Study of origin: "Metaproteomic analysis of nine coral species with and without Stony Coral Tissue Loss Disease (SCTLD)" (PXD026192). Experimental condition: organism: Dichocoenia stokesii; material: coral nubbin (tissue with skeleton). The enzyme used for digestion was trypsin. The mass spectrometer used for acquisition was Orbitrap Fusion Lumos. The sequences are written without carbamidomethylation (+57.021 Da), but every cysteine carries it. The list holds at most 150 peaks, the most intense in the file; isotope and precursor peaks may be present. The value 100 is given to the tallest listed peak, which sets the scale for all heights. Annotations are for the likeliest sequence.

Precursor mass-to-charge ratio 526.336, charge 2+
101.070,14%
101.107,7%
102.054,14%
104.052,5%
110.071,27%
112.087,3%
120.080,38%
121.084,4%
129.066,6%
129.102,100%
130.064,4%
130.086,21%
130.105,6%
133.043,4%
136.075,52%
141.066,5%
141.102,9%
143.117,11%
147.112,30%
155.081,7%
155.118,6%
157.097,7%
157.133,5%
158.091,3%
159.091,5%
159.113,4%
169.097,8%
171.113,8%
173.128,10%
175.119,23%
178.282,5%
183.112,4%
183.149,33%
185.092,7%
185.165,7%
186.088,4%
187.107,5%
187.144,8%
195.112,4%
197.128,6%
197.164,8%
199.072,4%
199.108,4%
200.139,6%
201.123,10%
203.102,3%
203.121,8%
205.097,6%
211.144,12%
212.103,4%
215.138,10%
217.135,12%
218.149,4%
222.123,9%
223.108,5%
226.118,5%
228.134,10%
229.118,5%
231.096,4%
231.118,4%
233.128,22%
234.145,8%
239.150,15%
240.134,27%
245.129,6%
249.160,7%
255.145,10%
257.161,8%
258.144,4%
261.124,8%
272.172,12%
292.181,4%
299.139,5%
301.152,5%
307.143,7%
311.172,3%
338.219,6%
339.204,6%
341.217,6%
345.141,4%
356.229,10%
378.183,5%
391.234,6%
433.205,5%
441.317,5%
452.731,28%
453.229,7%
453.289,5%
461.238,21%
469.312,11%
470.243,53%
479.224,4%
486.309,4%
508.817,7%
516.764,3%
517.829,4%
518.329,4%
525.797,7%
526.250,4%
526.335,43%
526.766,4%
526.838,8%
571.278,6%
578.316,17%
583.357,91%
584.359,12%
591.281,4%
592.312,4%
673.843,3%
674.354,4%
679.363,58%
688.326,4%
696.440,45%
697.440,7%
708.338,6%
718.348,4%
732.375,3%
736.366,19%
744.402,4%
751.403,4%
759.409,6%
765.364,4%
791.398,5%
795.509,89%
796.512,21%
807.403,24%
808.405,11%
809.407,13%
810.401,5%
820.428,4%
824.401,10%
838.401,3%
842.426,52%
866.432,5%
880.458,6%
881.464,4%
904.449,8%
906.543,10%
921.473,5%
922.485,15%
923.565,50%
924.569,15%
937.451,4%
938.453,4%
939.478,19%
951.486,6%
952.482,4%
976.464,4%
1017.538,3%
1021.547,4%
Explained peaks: 583.357 = y5, 795.509 = y7, 923.565 = y8, 696.440 = y6, 526.335 = prec(2+), 240.134 = b2-NH3, 175.119 = y1, 796.512 = y7 13C, 239.150 = b2-H2O, 924.569 = y8 13C, 101.070 = imm(Q), 272.172 = y2, 584.359 = y5 13C, 469.312 = b4, 255.145 = y2-NH3, 356.229 = b3, 906.543 = y8-NH3, 526.838 = prec(2+) 13C, 257.161 = b2, 101.107 = a1, 697.440 = y6 13C, 341.217 = QVL internal, 339.204 = b3-NH3, 338.219 = b3-H2O, 441.317 = a4, 292.181 = y5(2+), 112.087 = imm(R-NH3), 158.091 = y1-NH3
Leading candidate: KQVLPTIPR, probability 0.99
PTMs: none | Matched intensity: 31% | Observed mass: 1050.657 Da | Termini: one end was not made by the enzyme | Order not shown by the fragments: P5-I7